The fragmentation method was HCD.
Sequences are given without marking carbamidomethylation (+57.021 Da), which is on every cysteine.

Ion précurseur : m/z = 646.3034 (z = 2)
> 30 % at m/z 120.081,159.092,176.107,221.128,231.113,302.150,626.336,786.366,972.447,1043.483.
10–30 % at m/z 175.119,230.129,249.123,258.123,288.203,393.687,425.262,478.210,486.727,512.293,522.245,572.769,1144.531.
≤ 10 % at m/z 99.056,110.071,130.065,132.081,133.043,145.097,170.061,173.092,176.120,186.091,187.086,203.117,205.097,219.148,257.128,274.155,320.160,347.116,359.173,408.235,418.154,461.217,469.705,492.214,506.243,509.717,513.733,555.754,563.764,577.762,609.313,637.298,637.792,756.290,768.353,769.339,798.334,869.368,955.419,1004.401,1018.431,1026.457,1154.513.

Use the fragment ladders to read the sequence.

The precursor's neutral mass is 1290.592 Da, given m/z 646.3034 and charge 2+.

For the y series, read from the C-terminus and start from water plus a proton (19.018):
y1 175.119: +156.101 = R
y2 288.203: +113.084 = L/I
y3 425.262: +137.059 = H
y4 512.293: +87.031 = S
y5 626.336: +114.043 = N
y6 786.366: +160.030 = C(+57.02)
y7 972.447: +186.081 = W
y8 1043.483: +71.036 = A
y9 1144.531: +101.048 = T
Spacing between the final y ion and MH+: 147.07 = F

Start at 1.007 (a proton) and follow the b series from the N-terminus:
b2 249.123: +248.116 = a mass that would fit F + T
b3 320.160: +71.037 = A
b4 506.243: +186.083 = W
b(n) 1004.401: +498.158 = a stretch that the mass alone does not identify
Between the last b ion and the whole peptide (MH+ - H2O): 269.19 = a mass that would fit L/I + R

Result: FTAWCNSHLR, 1290.593 Da (calculated). The masses do not tell L from I, so that choice is not read from the ladders.

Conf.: confident, 99%
Annotation:
- y1, 175.12
- y2, 288.20
- y3, 425.26
- y4, 512.29
- y5, 626.34
- y6, 786.37
- y6++, 393.69
- y7, 972.45
- y7++, 486.73
- y8, 1043.48
- y8++, 522.25
- y9, 1144.53
- y9++, 572.77
- b2, 249.12
- b3, 320.16
- b4, 506.24
- b8, 1004.40
- y3-NH3, 408.24
- y5-NH3, 609.31
- y6-H2O, 768.35
- y6-NH3, 769.34
- y7-NH3, 955.42
- y7-NH3++, 478.21
- y8-NH3, 1026.46
- y8-NH3++, 513.73
- y9-H2O++, 563.76
- b2-H2O, 231.11
- b3-H2O, 302.15
- a2, 221.13
- parent-H2O++, 637.30
- parent-NH3++, 637.79
- internal TA-CO, 145.10
- internal TA, 173.09
- internal AW-CO, 230.13
- internal AW, 258.12
- internal WC, 347.12
- internal TAW, 359.17
- internal AWC, 418.15
- immonium H, 110.07
- immonium F, 120.08
- immonium C(cam), 133.04
- immonium W, 159.09
- y1 13C, 176.12